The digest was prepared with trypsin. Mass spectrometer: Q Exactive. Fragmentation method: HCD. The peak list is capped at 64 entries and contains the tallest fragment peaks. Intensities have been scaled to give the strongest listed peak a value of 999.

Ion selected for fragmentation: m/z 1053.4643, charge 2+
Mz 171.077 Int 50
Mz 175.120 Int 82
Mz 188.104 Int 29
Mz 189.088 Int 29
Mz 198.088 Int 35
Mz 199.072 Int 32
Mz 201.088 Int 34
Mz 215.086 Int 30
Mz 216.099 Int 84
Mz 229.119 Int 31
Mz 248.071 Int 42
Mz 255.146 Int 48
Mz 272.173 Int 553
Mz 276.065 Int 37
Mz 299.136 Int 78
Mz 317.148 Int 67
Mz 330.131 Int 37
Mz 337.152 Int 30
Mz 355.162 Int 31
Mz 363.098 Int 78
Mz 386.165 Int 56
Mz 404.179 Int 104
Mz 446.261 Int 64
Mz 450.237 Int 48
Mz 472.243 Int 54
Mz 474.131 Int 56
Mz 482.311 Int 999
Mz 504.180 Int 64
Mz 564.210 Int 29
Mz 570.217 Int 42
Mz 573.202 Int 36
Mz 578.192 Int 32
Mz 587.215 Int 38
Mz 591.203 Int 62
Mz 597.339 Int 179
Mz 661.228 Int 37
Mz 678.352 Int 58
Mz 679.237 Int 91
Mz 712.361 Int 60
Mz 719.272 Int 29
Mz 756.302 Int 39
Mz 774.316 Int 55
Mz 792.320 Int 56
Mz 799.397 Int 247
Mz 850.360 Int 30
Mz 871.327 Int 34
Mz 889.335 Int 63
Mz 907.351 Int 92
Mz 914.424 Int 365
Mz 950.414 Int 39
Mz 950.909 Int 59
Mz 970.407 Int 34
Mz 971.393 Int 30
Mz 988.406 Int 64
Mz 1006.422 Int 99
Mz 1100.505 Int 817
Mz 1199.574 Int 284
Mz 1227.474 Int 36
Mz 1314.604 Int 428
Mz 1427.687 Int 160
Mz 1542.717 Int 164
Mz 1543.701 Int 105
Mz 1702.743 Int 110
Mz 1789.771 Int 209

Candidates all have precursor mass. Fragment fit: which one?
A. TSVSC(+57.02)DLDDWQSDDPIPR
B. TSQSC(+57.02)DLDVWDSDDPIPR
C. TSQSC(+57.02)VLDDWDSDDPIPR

B, which is TSQSC(+57.02)DLDVWDSDDPIPR. Matched b and y ion counts: 7 for A, 22 for B and 16 for C.

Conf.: near certain
Fragment ions: 482.311 y(4); 1100.505 y(9); 272.173 y(2); 1314.604 y(11); 914.424 y(8); 1199.574 y(10); 799.397 y(7); 1789.771 y(15); 597.339 y(5); 1542.717 y(13); 1427.687 y(12); 1702.743 y(14); 404.179 b(4); 1006.422 b(9); 907.351 b(8); 679.237 b(6); 216.099 internal-SQ; 175.120 y(1); 299.136 b(3)-H2O; 363.098 internal-SC(+57.02)D; 317.148 b(3); 504.180 internal-C(+57.02)DLD; 988.406 b(9)-H2O; 889.335 b(8)-H2O; 712.361 y(6); 950.909 y(16)-NH3(2+); 386.165 b(4)-H2O; 792.320 b(7); 774.316 b(7)-H2O; 171.077 b(2)-H2O; 255.146 y(2)-NH3; 248.071 internal-SC(+57.02); 950.414 y(16)-H2O(2+); 276.065 internal-C(+57.02)D; 661.228 b(6)-H2O; 198.088 internal-SQ-H2O; 229.119 internal-DL; 188.104 internal-SQ-CO; 564.210 b(5); 189.088 b(2)